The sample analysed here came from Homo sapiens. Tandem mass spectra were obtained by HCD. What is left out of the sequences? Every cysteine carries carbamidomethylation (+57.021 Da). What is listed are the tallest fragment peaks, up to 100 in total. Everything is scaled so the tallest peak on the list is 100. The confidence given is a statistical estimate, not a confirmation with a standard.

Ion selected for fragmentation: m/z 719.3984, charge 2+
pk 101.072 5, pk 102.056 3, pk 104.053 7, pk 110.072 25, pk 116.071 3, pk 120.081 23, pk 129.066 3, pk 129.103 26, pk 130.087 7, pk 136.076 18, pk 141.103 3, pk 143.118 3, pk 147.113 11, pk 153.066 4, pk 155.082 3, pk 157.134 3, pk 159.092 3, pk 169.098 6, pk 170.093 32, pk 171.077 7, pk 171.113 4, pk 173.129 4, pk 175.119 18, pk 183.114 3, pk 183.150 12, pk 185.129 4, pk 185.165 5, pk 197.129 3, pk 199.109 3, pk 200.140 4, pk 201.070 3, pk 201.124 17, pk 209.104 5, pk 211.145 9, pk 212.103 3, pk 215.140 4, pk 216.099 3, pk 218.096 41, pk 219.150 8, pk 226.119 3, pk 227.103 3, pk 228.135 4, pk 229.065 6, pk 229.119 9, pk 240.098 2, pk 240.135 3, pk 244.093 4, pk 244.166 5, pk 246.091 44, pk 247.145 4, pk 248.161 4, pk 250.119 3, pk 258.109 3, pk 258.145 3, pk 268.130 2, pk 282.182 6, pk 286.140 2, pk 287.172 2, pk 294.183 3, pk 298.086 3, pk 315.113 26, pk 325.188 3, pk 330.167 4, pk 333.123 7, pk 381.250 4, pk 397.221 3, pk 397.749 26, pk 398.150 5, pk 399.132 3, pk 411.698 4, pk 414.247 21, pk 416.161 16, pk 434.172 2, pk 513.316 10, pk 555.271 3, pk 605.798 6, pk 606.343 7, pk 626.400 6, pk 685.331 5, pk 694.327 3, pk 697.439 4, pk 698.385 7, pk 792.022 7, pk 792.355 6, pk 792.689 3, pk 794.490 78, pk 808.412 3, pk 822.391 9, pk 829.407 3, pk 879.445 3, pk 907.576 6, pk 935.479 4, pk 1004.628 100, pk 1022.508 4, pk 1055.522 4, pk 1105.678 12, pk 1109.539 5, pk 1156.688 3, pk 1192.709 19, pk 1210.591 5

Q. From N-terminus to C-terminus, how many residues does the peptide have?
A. Number of residues: 14.

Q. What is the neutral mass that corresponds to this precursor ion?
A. 1436.782 Da, where the mass equals 2 times (m/z − 1.00728).

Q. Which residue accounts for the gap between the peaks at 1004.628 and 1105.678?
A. They sit 101.050 apart, and that matches threonine (T) (residue mass 101.048).

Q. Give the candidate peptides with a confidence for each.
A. NMSTPLPAIVPAAR [0.99]

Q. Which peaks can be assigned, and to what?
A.
175.119,y1
414.247,y4
513.316,y5
626.400,y6
697.439,y7
794.490,y8
397.749,y8++
907.576,y9
1004.628,y10
1105.678,y11
1192.709,y12
246.091,b2
333.123,b3
434.172,b4
397.221,y4-NH3
229.065,b2-NH3
315.113,b3-H2O
416.161,b4-H2O
218.096,a2
141.103,int PA-CO
157.134,int AI-CO
169.098,int PA
171.113,int TP-CO
183.150,int PL-CO
185.129,int AI
197.129,int VP
199.109,int TP
211.145,int PL
240.135,int PAA
268.130,int STP-H2O
282.182,int LPA
286.140,int STP
381.250,int PAIV
104.053,immonium M

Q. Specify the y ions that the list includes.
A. y1, y4, y5, y6, y7, y8, y9, y10, y11 and y12.

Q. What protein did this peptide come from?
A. Acyl-protein thioesterase 1 (LYPLA1, O75608), residues 5 to 18.